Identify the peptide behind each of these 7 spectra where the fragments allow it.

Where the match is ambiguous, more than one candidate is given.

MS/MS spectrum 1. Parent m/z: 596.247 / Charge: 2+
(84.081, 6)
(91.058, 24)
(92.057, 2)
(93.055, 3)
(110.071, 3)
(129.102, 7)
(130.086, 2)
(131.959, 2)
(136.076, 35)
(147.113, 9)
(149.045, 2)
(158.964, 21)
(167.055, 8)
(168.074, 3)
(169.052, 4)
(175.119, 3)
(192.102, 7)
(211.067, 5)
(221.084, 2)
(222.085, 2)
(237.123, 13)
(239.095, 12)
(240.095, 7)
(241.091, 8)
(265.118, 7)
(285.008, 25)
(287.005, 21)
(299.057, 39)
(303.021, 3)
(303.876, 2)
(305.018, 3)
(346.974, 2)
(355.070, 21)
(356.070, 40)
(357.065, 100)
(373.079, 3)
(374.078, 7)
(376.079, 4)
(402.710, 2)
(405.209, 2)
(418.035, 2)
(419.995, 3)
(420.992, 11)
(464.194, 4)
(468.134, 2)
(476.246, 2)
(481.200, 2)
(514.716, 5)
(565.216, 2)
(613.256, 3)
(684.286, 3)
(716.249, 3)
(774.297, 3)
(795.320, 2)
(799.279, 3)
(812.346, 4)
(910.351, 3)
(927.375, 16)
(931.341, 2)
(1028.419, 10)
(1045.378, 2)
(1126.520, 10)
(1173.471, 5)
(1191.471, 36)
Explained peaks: 147.113 = y1, 405.209 = y4, 476.246 = y5, 613.256 = y6, 684.286 = y7, 812.346 = y8, 927.375 = y9, 464.194 = y9++, 1028.419 = y10, 514.716 = y10++, 265.118 = b2, 716.249 = b6, 931.341 = b9, 1045.378 = b10, 129.102 = y1-H2O, 130.086 = y1-NH3, 795.320 = y8-NH3, 910.351 = y9-NH3, 237.123 = a2, 84.081 = imm K-NH3, 136.076 = imm Y
Proposed sequence: YTDQADASGNK with a sodium ion in place of a proton (+21.982 Da) (unlocalised) (confidence 90%)

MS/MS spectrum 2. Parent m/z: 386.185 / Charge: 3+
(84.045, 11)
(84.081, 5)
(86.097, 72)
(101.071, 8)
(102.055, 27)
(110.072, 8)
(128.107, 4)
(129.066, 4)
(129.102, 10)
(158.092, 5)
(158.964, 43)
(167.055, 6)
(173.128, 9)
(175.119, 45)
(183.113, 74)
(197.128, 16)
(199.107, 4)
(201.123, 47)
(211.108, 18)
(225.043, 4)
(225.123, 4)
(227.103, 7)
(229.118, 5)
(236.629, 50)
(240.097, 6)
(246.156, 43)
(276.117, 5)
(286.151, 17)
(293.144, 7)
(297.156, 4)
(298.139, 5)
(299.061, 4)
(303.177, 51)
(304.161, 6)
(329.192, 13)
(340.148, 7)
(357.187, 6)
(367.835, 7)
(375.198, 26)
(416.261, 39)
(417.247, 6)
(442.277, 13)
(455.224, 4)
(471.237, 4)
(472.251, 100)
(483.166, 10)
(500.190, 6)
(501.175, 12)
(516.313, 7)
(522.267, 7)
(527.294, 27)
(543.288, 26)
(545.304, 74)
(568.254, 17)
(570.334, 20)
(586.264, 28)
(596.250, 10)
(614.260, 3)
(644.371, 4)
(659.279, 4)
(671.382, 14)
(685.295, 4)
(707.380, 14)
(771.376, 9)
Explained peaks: 175.119 = y1, 246.156 = y2, 375.198 = y3, 472.251 = y4, 236.629 = y4++, 543.288 = y5, 501.175 = b4, 614.260 = b5, 685.295 = b6, 158.092 = y1-NH3, 357.187 = y3-H2O, 455.224 = y4-NH3, 483.166 = b4-H2O, 596.250 = b5-H2O, 586.264 = a5, 298.139 = APE internal, 84.045 = imm E-H2O, 86.097 = imm L/I, 102.055 = imm E, 110.072 = imm H
Proposed sequence: N[Deamidated]M[Oxidation]HTIAPEAR (confidence 85%); N[Deamidated]MH[Oxidation]TIAPEAR (confidence 10%)

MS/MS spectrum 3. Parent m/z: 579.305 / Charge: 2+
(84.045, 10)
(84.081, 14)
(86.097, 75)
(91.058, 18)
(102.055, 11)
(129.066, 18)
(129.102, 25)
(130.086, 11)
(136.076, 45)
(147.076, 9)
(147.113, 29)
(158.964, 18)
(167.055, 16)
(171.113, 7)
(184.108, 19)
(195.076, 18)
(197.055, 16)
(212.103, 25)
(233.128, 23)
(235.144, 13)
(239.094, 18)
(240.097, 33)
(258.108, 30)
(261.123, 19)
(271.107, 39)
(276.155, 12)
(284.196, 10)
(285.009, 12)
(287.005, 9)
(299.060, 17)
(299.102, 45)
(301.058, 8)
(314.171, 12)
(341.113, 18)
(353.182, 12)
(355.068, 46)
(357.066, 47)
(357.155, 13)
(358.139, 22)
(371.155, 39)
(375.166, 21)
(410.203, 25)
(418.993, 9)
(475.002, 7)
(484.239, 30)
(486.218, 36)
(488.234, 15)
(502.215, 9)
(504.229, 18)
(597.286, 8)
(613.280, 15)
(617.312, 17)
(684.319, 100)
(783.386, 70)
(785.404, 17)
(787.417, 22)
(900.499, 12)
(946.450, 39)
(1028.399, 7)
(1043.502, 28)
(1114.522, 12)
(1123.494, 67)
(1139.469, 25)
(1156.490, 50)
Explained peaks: 147.113 = y1, 276.155 = y2, 504.229 = y4, 617.312 = y5, 787.417 = y7, 900.499 = y8, 258.108 = b2, 129.102 = y1-H2O, 130.086 = y1-NH3, 486.218 = y4-H2O, 240.097 = b2-H2O, 353.182 = b3-H2O, 410.203 = b4-H2O, 102.055 = a1, 284.196 = IGL internal, 84.045 = imm E-H2O, 84.081 = imm K-NH3, 86.097 = imm L/I
Proposed sequence: EQIGLIP[Oxidation]DEK (confidence 70%)

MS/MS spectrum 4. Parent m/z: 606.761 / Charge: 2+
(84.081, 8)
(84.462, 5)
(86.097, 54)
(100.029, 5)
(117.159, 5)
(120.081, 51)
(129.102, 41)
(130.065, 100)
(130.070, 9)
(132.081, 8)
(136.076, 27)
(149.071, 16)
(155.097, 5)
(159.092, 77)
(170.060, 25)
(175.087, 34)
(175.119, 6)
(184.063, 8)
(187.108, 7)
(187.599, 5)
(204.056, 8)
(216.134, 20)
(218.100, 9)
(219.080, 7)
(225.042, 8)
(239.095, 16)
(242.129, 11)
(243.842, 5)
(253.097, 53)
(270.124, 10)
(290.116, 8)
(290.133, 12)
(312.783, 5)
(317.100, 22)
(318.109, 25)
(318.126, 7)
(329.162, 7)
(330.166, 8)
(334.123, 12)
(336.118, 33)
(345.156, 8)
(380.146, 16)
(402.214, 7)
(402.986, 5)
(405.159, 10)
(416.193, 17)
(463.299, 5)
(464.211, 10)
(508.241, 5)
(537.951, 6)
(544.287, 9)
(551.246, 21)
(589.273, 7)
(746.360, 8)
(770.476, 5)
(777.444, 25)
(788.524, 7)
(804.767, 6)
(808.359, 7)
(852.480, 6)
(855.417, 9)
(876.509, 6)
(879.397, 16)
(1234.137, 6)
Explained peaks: 336.118 = y2, 464.211 = y3, 551.246 = y4, 808.359 = y6, 879.397 = y7, 334.123 = b2, 405.159 = b3, 318.109 = y2-H2O, 270.124 = b2-CH4SO, 290.116 = M[Oxidation]AA internal, 329.162 = AAW internal, 345.156 = AWS internal, 402.214 = WSK internal, 416.193 = AAWS internal, 84.081 = imm K-NH3, 159.092 = imm W
Proposed sequence: WM[Oxidation]AAWSKW[Oxidation]D (confidence 75%)

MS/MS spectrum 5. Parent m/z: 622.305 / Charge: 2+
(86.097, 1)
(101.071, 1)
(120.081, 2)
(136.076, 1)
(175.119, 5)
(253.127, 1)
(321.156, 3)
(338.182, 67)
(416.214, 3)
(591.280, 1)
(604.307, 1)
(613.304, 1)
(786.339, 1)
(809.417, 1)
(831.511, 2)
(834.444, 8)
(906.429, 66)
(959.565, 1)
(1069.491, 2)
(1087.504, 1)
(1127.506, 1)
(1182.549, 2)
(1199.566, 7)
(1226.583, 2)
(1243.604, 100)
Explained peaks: 175.119 = y1, 338.182 = y2, 1087.504 = y10, 906.429 = b10, 1069.491 = b11, 321.156 = y2-NH3, 786.339 = y7-NH3, 1127.506 = y11-NH3, 613.304 = precursor-H2O++, 1243.604 = precursor, 86.097 = imm L/I, 136.076 = imm Y
Proposed sequence: VGGNLGITGDYR, carrying a sodium ion in place of a proton (+21.982 Da) at an undetermined site (confidence 30%)

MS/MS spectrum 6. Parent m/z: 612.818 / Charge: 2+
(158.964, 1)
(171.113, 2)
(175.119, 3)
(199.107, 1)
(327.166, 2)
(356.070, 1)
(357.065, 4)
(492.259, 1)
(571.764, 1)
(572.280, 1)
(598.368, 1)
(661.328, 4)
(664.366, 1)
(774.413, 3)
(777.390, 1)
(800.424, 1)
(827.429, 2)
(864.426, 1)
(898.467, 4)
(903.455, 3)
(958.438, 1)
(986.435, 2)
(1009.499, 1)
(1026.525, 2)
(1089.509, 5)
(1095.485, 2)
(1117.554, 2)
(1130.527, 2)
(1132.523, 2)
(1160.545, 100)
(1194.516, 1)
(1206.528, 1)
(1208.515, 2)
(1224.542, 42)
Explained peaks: 664.366 = y5, 827.429 = y6, 898.467 = y7, 1026.525 = y8, 199.107 = b2, 327.166 = b3, 1009.499 = y8-NH3, 171.113 = a2
Proposed sequence: [Delta:H(2)C(2)]-TAQAYLQFEK (confidence 40%)

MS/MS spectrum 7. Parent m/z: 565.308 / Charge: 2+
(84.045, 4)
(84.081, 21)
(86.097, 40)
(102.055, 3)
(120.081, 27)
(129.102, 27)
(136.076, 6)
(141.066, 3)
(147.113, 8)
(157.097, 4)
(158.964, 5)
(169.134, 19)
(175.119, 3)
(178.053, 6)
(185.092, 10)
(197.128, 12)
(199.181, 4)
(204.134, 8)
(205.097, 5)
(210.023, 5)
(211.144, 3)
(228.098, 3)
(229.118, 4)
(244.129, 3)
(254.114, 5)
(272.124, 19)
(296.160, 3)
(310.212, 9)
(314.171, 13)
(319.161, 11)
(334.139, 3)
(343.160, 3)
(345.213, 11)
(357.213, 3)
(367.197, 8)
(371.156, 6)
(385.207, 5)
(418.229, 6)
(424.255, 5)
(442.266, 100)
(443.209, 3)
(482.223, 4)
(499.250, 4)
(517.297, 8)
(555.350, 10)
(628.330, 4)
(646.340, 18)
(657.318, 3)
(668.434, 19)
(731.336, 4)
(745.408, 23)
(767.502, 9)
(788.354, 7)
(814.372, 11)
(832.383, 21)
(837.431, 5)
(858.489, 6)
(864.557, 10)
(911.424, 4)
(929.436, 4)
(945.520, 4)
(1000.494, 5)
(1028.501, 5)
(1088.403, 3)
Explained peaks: 147.113 = y1, 204.134 = y2, 319.161 = y3, 418.229 = y4, 517.297 = y5, 646.340 = y6, 745.408 = y7, 858.489 = y8, 945.520 = y9, 185.092 = b2, 272.124 = b3, 385.207 = b4, 129.102 = y1-H2O, 628.330 = y6-H2O, 254.114 = b3-H2O, 367.197 = b4-H2O, 157.097 = a2, 244.129 = a3, 357.213 = a4, 314.171 = VVD internal, 84.045 = imm E-H2O, 84.081 = imm K-NH3, 86.097 = imm L/I, 102.055 = imm E
Proposed sequence: [Delta:H(2)C(2)]-TGSLVEVVDGK (confidence 80%)

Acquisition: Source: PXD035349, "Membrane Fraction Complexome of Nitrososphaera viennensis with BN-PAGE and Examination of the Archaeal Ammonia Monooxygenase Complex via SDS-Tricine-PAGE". The sample originates from Nitrososphaera viennensis EN76. The peptides come from proteins digested with trypsin. Instrument | Q Exactive HF. Where isotope peaks gave a fragment's charge, it was converted to its singly charged m/z.